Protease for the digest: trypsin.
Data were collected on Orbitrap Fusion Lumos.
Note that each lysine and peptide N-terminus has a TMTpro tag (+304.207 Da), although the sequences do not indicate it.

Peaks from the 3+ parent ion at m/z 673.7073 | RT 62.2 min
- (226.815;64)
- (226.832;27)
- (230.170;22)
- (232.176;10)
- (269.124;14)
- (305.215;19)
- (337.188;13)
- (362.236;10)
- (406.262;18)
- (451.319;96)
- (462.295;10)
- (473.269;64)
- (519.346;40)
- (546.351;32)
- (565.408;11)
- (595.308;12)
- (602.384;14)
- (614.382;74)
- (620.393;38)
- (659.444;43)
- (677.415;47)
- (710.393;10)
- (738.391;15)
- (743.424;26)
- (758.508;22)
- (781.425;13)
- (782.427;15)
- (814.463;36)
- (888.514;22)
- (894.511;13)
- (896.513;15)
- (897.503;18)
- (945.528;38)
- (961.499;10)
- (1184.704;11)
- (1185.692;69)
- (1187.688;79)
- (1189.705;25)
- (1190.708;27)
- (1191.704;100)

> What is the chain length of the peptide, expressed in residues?
Residue count: 13.

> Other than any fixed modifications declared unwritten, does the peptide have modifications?
Yes. To report: oxidation on M9.

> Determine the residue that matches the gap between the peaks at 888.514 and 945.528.
The difference is 57.014, which corresponds to glycine (G), residue mass 57.021.

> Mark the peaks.
269.124: int GPN
305.215: whole tag
406.262: b1
451.319: y1
519.346: b2
602.384: b3-18
614.382: y2
620.393: b3
677.415: b4
743.424: y3
814.463: y4
888.514: b6
897.503: y5-64
945.528: b7
961.499: y5

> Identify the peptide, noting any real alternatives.
TITGPNGLM[Oxidation]AEYK
Match confidence: almost certain, 99%
Runners-up: none found

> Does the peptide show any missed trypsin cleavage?
Zero.

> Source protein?
Similar to cell wall-associated protein wapA (Bd0109, Q6MRH5), residues 237 to 249.